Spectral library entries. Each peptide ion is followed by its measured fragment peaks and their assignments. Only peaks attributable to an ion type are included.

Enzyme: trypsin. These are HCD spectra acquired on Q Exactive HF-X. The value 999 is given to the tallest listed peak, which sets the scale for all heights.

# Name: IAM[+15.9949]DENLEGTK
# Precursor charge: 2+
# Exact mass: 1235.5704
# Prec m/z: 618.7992
m/z	RelativeIntensity	Ion
129.104	872	y1-H2O
130.088	222	y1-NH3
147.115	624	y1
157.136	552	a2
185.131	554	b2
305.185	319	y3
434.232	323	y4
494.741	249	y9-CH4SO 2+
526.739	482	y9 2+
530.257	135	y10-CH4SO 2+
562.264	365	y10 2+
661.362	162	y6
790.393	282	y7
905.437	999	y8
1052.466	476	y9
1123.505	473	y10
Est. probability: 99%

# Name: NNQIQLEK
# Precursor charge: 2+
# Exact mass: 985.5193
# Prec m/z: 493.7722
m/z	RelativeIntensity	Ion
101.073	266	Imm-Q
102.057	123	Imm-E
129.104	999	y1-H2O
130.088	450	y1-NH3
147.115	931	y1
201.100	82	a2
212.069	550	b2-NH3
229.096	424	b2
258.147	352	y2-H2O
276.159	388	y2
340.129	279	b3-NH3
357.156	313	b3
370.722	82	y6-H2O 2+
389.245	544	y3
470.244	76	b4
499.294	301	y4-H2O
500.279	350	y4-NH3
517.305	631	y4
630.392	864	y5
741.426	307	y6-NH3
758.452	420	y6
855.461	76	y7-NH3
Est. probability: 99%

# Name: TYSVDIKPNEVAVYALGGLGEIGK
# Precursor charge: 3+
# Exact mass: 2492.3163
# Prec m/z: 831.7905
m/z	RelativeIntensity	Ion
129.104	258	y1-H2O
136.078	422	Imm-Y
143.120	29	VA-CO internal
147.115	69	y1
171.116	43	VA internal
186.126	51	y2-H2O
187.110	28	y2-NH3
201.125	29	DI-CO internal
204.137	291	y2
207.115	62	YA-CO internal
228.137	33	LGG internal
229.121	40	DI internal
235.111	102	YA internal
235.147	40	VY-CO internal
237.126	589	a2
263.143	67	VY internal
265.122	249	b2
300.159	37	EVA internal
302.138	91	SVD internal
317.223	247	y3
334.142	83	b3-H2O
334.181	63	AVY internal
341.150	56	PNE internal
352.155	87	b3
357.179	34	GLGE internal
405.220	56	AVYA internal
414.206	67	NEVA internal
415.223	57	SVDI internal
433.214	65	b4-H2O
440.219	51	PNEV internal
446.265	76	y4
469.246	88	KPNE internal
503.289	245	y5
511.257	58	PNEVA internal
548.242	38	b5-H2O
574.291	95	b10 2+
610.328	106	PNEVAV internal
616.379	67	y6
623.828	100	b11 2+
650.344	91	b12-H2O 2+
659.346	254	b12 2+
661.327	115	b6-H2O
673.396	314	y7
679.338	173	b6
699.874	33	b13-H2O 2+
708.880	125	b13 2+
712.405	36	y8-H2O
730.419	999	y8
738.425	184	y15 2+
790.416	41	b14 2+
825.930	30	b15 2+
843.504	477	y9
902.473	29	b17-NH3 2+
914.541	352	y10
1077.607	363	y11
1115.118	52	y22 2+
1115.618	78	y22 2+ isotope
1147.578	89	b10
1176.679	103	y12
1317.686	170	b12
1416.757	125	b13
1686.914	37	y17
Est. probability: 99%

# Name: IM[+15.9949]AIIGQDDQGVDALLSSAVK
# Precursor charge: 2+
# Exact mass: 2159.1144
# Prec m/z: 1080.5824
m/z	RelativeIntensity	Ion
129.104	37	y1-H2O
147.115	66	y1
157.135	22	AI-CO internal
171.115	27	IG internal
185.130	43	AI internal
197.131	64	b2-CH4SO
219.083	55	M[+15.9949]A internal
246.185	42	y2
261.130	451	b2
268.168	59	b3-CH4SO
284.199	25	IIG internal
298.216	53	AII internal
299.174	23	IGQ internal
304.173	74	a3
314.157	28	b3-H2O
317.223	45	y3
332.168	999	b3
381.256	65	b4-CH4SO
404.256	83	y4
417.258	475	a4
445.253	887	b4
491.288	236	y5
494.340	55	b5-CH4SO
530.343	104	a5
558.340	149	b5
604.372	170	y6
717.461	69	y7
743.416	36	b7
788.498	131	y8
858.461	55	y17 2+
886.494	31	y9-NH3
903.523	119	y9
1002.587	29	y10
1048.582	45	precursor-CH4SO 2+
1059.616	142	y11
1170.661	47	y12-NH3
1187.683	72	y12
1302.714	98	y13
1417.736	142	y14
1545.805	65	y15
1584.804	23	y16-H2O
1585.792	46	y16-NH3
1602.817	451	y16
1698.863	29	y17-NH3
1715.904	220	y17
Est. probability: 99%